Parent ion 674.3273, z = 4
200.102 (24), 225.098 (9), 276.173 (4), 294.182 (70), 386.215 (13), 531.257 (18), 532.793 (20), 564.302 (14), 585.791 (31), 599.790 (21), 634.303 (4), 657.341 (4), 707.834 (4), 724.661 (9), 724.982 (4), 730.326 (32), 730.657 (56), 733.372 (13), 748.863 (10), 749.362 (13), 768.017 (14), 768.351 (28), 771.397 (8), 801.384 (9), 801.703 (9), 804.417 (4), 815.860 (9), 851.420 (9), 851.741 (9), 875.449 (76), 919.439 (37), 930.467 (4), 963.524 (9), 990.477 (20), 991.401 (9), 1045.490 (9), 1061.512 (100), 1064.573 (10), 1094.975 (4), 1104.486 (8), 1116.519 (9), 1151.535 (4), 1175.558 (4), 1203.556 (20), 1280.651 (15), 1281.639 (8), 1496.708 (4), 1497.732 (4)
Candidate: AAGAHRPVDADHSETDTEGRDLVFK
Reliability: near certain, 99%
Close rivals: none in contention
Modified residues: none
Theoretical neutral mass: 2693.2794 Da
Error: +0.3 ppm
Explained intensity: 73%
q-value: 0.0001
Measured neutral mass: 2693.280 Da
Order not shown by the fragments: A4-R6, P7-D9, A10-D11, S13-E14, T15-D16, E18-D21, F24-K25
Assignments: b3 200.10, internal-HS 225.10, y2-H2O 276.17, y2 294.18, b11^2 531.26, y9^2 532.79, b6 564.30, b12^2 599.79, b13-H2O^2 634.30, b14^2 707.83, b21^3 730.33, b21^3 M+1 730.66, y13^2 748.86, y13^2 M+1 749.36, b22^3 768.02, b22^3 M+1 768.35, b16^2 815.86, y23^3 851.42, b9 875.45, y8 963.52, b11 1061.51, y9 1064.57, b21^2 1094.98, b22^2 1151.54, y21-H2O^2 1203.56, y11 1280.65, y13 1496.71

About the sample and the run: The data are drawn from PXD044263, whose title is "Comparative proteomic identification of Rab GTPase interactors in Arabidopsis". The sample under study is from Arabidopsis thaliana. Recorded for this sample: strain: Col-0; material: roots; treatment: naphthyl acetic acid; dose: 5 µM; time: 3 days after treatment (17 days growth); medium: 0.3x Murashige and Skoog, 1% sucrose, liquid; extract: anti-GFP co-immunoprecipitation of crosslinked microsomes. The protease here was trypsin. MS used: Q Exactive.